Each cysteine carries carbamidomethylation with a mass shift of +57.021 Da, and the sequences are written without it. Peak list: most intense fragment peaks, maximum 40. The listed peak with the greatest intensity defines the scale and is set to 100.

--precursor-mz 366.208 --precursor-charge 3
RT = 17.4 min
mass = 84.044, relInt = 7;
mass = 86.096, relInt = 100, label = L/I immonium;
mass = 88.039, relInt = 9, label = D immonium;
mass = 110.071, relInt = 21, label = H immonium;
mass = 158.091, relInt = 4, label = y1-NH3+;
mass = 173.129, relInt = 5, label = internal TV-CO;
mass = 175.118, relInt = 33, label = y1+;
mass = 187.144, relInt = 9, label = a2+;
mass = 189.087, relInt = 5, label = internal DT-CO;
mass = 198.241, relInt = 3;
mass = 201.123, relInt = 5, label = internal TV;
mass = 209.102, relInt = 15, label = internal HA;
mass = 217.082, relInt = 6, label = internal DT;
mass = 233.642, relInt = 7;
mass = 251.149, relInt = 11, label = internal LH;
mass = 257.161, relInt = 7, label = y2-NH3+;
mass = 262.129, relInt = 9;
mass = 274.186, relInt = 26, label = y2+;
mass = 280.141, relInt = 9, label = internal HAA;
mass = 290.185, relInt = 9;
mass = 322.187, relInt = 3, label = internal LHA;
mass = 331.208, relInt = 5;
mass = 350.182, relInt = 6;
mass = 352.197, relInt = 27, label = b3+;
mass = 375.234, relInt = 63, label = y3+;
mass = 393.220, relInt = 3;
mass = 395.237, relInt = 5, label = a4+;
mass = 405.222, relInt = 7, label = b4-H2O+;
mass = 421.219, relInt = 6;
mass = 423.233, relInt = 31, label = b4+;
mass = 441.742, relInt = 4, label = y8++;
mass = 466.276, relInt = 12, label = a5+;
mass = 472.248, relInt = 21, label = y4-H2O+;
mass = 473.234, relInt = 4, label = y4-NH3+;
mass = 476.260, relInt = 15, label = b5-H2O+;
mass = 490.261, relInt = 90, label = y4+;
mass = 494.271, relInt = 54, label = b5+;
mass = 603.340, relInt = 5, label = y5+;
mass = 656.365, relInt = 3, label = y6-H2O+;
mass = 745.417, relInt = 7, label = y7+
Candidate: TLHAAIDTVR
Estimated probability: 99%
Formula: C47H81N15O15; Intensity explained: 92%; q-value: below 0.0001; Source protein: Protein kinase domain-containing protein (SMACR_08748, A0A8S9A1P5); Position in protein: 309-318; Protein's organism: Sordaria macrospora; Precursor neutral mass: 1095.602 Da

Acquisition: Organism: Sordaria macrospora. Sample details: strain: R19027 (wild type); genotype: wild type; genome: PRJNA391581; material: mycelium; time: 7 days; medium: BMM liquid medium; method: trypsin digestion, pH 8. Proteins were subjected to digestion with trypsin.